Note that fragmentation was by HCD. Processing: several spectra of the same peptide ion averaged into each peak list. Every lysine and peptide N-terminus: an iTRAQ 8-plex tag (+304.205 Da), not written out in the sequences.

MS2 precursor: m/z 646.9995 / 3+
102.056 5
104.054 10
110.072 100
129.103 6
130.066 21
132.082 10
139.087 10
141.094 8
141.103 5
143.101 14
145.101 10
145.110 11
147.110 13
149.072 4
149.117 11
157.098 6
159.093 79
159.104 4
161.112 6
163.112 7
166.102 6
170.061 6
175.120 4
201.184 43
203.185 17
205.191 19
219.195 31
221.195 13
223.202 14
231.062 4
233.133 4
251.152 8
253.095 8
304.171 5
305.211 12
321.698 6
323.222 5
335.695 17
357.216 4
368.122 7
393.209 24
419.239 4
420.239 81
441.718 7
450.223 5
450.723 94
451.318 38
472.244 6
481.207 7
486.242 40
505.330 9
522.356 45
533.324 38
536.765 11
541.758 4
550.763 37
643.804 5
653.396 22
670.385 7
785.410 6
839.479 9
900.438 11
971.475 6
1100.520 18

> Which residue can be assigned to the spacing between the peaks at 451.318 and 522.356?
That is a gap of 71.038, so it matches alanine (A) (residue mass 71.037).

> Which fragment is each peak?
imm. E 102.056
imm. M 104.054
imm. H 110.072
imm. W 159.093
internal-DD 231.062
internal-LH 251.152
internal-HD 253.095
whole tag 305.211
b3²⁺ 335.695
internal-HDD 368.122
b4²⁺ 393.209
b1 420.239
b5-H2O²⁺ 441.718
b5²⁺ 450.723
y1 451.318
internal-LHDD 481.207
b6²⁺ 486.242
a2 505.330
y2 522.356
b2 533.324
b7-H2O²⁺ 541.758
b7²⁺ 550.763
b8²⁺ 643.804
y3 653.396
b3 670.385
b4 785.410
y4 839.479
b5 900.438
b6 971.475
b7 1100.520

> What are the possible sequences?
DLHDDAEWMAK
Match probability: 99%